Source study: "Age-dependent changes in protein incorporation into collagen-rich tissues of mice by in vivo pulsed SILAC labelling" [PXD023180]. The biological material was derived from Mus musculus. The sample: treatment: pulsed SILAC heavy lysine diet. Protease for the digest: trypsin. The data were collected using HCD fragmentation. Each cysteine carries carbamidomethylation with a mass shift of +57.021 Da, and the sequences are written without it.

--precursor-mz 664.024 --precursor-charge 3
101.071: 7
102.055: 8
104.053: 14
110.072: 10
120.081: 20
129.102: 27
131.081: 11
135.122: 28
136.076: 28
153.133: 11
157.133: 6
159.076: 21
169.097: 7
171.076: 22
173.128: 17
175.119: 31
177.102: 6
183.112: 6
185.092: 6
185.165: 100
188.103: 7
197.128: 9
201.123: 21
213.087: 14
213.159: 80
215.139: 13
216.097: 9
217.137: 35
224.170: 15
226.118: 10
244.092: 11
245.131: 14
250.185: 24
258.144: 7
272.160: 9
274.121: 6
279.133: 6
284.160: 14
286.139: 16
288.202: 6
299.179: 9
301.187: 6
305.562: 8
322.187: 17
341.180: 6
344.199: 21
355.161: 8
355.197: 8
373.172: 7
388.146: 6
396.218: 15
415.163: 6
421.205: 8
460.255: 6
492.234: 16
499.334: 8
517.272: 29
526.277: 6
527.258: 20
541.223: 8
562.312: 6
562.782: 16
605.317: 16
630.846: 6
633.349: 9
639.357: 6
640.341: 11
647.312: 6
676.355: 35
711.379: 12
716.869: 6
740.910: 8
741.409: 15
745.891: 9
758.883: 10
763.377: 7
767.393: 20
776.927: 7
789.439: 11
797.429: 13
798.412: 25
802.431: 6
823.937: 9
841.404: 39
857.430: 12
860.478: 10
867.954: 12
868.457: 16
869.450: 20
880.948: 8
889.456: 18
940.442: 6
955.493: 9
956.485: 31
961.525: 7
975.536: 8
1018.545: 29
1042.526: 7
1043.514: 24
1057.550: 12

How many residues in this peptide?
It contains 18 residues.

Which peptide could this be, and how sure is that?
VIMITGDNKGTAIAICR[Deamidated]R - good

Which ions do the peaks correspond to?
mz,ion
104.05,Imm-M
175.12,y1
185.17,a2
213.16,b2
272.16,int ITG
344.20,b3
388.15,int TGDN
492.23,y3
605.32,y4
630.85,y11²⁺
676.36,y5
716.87,y13²⁺
740.91,b15-H2O²⁺
741.41,b15-NH3²⁺
758.88,y14-NH3²⁺
767.39,y14²⁺
789.44,y6
823.94,y15²⁺
860.48,y7
880.95,y16-NH3²⁺
889.46,y16²⁺
955.49,b9-NH3
961.53,y8
1018.55,y9

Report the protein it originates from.
Sarcoplasmic/endoplasmic reticulum calcium ATPase 1 (Atp2a1, Q8R429), residues 621 to 638.